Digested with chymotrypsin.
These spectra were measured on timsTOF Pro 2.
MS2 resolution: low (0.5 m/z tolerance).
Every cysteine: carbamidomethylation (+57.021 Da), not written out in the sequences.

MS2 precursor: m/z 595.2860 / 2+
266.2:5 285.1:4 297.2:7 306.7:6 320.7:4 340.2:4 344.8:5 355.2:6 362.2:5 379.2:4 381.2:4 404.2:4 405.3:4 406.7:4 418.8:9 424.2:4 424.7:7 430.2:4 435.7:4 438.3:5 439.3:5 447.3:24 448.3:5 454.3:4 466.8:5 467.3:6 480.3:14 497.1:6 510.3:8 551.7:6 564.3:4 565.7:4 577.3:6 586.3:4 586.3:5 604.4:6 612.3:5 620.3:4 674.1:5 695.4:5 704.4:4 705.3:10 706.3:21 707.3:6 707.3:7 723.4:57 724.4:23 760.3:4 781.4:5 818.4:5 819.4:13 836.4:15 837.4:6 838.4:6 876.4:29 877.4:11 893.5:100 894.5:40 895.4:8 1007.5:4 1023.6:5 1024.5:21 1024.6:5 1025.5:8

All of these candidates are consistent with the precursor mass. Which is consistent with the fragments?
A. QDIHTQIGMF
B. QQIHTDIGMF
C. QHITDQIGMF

QHITDQIGMF (C). Ion matches (b and y): 9 for A, 9 for B and 12 for C.

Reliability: near certain, 99%
Identified fragments:
* 266.2 = b2
* 297.2 = y2
* 362.2 = b3-NH3
* 379.2 = b3
* 418.8 = b7++
* 447.3 = b8++
* 467.3 = y4
* 480.3 = b4
* 695.4 = a6
* 705.3 = b6-H2O
* 706.3 = b6-NH3
* 707.3 = b6-NH3 isotope
* 723.4 = b6
* 724.4 = b6 isotope
* 818.4 = b7-H2O
* 819.4 = b7-NH3
* 836.4 = b7
* 837.4 = b7 isotope
* 876.4 = b8-NH3
* 877.4 = b8-NH3 isotope
* 893.5 = b8
* 894.5 = b8 isotope
* 1007.5 = b9-NH3
* 1024.5 = b9